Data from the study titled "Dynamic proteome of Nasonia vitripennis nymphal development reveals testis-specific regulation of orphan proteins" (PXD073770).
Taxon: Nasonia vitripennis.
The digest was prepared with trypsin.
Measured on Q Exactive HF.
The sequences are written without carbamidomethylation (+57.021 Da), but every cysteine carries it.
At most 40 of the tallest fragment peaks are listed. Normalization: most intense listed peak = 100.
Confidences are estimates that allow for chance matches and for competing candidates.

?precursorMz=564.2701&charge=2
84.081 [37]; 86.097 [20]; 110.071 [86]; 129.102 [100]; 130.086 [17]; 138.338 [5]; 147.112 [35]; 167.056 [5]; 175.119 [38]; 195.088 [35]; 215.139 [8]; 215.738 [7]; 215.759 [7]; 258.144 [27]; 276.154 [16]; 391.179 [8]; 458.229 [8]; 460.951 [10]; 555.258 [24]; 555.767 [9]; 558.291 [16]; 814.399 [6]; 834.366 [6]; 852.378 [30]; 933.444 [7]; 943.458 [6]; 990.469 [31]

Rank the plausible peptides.
HGTAEQIDEK - 99%

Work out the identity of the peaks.
147.112 -> y1+, 276.154 -> y2+, 391.179 -> y3+, 933.444 -> y8+, 990.469 -> y9+, 195.088 -> b2+, 852.378 -> b8+, 129.102 -> y1-H2O+, 130.086 -> y1-NH3+, 258.144 -> y2-H2O+, 814.399 -> y7-H2O+, 458.229 -> y8-H2O++, 834.366 -> b8-H2O+, 555.258 -> precursor-H2O++, 84.081 -> imm. K-NH3, 86.097 -> imm. L/I, 110.071 -> imm. H

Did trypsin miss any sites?
Missed cleavages: none.

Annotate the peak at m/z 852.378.
The peak at m/z 852.378 is the ion b8+, which here means the first 8 residues (HGTAEQID), charge 1+.